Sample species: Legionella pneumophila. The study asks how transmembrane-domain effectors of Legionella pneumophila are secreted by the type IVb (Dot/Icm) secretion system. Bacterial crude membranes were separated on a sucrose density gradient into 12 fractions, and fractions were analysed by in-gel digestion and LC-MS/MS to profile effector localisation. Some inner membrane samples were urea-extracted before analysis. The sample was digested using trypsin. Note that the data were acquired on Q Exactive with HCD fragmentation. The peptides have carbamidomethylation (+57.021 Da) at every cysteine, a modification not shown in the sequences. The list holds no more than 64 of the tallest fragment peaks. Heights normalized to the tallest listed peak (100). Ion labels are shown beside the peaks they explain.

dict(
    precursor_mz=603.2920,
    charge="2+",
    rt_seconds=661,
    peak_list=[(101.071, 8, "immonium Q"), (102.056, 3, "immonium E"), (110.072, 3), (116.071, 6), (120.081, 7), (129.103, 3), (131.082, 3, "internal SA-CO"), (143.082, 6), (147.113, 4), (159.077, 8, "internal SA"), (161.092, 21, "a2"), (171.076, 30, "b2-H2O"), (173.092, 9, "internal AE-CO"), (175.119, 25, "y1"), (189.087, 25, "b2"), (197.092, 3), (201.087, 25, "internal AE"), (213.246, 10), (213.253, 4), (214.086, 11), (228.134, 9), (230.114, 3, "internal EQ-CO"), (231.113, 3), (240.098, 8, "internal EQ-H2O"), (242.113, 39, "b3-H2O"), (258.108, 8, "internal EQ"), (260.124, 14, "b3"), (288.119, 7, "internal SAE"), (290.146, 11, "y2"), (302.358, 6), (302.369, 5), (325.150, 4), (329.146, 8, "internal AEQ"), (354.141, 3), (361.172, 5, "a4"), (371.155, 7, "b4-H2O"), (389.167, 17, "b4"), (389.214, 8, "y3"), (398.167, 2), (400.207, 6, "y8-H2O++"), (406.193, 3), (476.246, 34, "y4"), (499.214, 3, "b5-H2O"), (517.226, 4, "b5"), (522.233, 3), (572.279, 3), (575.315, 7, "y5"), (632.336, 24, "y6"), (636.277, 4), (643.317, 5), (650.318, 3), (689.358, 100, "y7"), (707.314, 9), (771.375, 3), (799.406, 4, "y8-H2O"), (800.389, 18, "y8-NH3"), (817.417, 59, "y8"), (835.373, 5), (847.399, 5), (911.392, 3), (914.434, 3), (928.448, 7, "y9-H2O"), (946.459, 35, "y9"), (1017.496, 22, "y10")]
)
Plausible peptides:
- TSAEQGGVSVDR - 0.99
Calculated monoisotopic mass: 1204.5684 Da
Mass error: +0.9 ppm
Share of listed intensity explained: 82%
Cleavages seen: 10 of 11
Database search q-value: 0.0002
Precursor neutral mass: 1204.569 Da
Cleavage: one end was not made by the enzyme
Residues the ladder does not order: T1-S2